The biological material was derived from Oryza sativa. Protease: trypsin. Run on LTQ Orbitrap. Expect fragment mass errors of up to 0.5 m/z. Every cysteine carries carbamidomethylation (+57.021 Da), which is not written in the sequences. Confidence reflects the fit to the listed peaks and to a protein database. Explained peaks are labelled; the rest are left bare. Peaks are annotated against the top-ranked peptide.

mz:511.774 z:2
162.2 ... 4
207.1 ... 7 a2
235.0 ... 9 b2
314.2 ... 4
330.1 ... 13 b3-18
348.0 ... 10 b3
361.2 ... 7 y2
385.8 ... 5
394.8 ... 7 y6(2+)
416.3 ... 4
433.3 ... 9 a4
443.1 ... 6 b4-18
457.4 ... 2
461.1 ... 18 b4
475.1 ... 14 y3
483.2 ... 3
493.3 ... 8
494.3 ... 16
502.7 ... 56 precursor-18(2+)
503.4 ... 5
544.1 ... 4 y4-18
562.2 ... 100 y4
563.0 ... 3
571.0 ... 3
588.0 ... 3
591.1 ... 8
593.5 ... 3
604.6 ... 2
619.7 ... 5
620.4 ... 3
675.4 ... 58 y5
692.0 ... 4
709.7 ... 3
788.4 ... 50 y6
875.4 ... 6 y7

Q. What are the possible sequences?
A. FSLLSNWR [almost certain]